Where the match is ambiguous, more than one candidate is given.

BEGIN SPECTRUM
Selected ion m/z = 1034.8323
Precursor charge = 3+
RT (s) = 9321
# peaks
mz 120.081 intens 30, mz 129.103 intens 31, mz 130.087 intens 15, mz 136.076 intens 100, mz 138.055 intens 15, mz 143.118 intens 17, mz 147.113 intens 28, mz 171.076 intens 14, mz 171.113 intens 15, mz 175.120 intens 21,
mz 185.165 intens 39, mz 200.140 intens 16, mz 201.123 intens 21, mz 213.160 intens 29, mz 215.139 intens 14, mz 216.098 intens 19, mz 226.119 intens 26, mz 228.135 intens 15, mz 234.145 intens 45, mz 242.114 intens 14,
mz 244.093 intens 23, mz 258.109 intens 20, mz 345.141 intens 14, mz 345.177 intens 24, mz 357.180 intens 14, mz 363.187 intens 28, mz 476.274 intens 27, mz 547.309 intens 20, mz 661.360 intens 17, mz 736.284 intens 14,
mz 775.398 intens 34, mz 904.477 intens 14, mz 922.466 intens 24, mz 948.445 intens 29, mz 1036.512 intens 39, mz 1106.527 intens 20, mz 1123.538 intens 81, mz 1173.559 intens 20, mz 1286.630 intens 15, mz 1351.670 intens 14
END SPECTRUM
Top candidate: VITNQYNN[Deamidated]PAGLYSSENISNFNNALESK (less likely); or VITN[Deamidated]QYNNPAGLYSSENISNFNNALESK (less likely); or VITNQYN[Deamidated]NPAGLYSSENISNFNNALESK (less likely); or VITNQ[Deamidated]YNNPAGLYSSENISNFNNALESK (less likely)
Localization is not certain.
Protein's organism: Homo sapiens
Marked peaks (first sequence): 136.076 is immonium Y; 1123.538 is y10; 234.145 is y2; 1036.512 is y9; 185.165 is a2; 775.398 is y7; 129.103 is y1-H2O; 120.081 is immonium F; 213.160 is b2; 948.445 is b8; 363.187 is y3; 147.113 is y1; 476.274 is y4; 226.119 is int. PAG; 345.177 is y3-H2O; 922.466 is y8; 244.093 is int. EN; 201.123 is int. IS; 1106.527 is y10-NH3; 1173.559 is b11; 547.309 is y5; 216.098 is int. TN; 661.360 is y6; 143.118 is int. GL-CO; 200.140 is int. NI-CO; 171.113 is int. GL; 130.087 is y1-NH3; 228.135 is int. NI; 1286.630 is b12; 357.180 is int. ENI; 215.139 is int. IT

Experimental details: Organism(s): Homo sapiens. Sample conditions: material: breast tumour tissue (FFPE) spiked with super-SILAC mix. The proteins were cleaved with trypsin. Precursor fragmentation: HCD.